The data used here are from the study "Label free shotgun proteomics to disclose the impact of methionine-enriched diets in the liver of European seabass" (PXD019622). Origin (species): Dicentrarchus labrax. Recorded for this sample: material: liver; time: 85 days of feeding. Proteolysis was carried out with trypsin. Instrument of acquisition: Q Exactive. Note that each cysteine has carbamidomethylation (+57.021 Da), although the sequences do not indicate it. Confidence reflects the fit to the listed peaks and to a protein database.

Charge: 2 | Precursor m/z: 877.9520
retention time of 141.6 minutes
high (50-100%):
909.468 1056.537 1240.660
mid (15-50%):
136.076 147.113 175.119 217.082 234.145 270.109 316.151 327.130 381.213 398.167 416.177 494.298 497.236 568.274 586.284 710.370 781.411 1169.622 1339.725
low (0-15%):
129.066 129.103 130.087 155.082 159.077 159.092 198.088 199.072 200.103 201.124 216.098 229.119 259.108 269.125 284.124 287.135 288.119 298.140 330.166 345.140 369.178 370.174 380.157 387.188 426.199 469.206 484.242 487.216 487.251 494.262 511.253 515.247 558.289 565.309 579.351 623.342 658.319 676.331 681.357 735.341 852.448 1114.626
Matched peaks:
129.066,b2+
129.103,y1-H2O+
130.087,y1-NH3+
147.113,y1+
159.077,int AS
198.088,int GAS-H2O
199.072,int SE-H2O
200.103,b3+
201.124,int EV-CO
216.098,int GAS
217.082,int SE
229.119,int EV
234.145,y2+
269.125,b4-H2O+
270.109,int ASE-H2O
287.135,b4+
288.119,int ASE
298.140,int SEV-H2O
316.151,int SEV
330.166,int SEL
345.140,int GASE
381.213,y3+
387.188,int ASEV
398.167,b5-H2O+
416.177,b5+
487.251,a6+
494.298,y4+
497.236,b6-H2O+
515.247,b6+
558.289,a7+
568.274,b7-H2O+
586.284,b7+
623.342,y5+
681.357,b8-H2O+
710.370,y6+
781.411,y7+
852.448,y8+
909.468,y9+
1056.537,y10+
1169.622,y11+
1240.660,y12+
1339.725,y13+
Assignment: AGASEVAIFGAASELFSK - secure, 99%
Modifications: none; Share of listed intensity explained: 78%; Bonds covered: 16 of 17; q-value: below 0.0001; From protein: hydroxymethylglutaryl-CoA lyase (hmgcl, A0A8C4DDR1); Measured neutral mass: 1753.889 Da; Order not fixed by the main ion series: A1-G2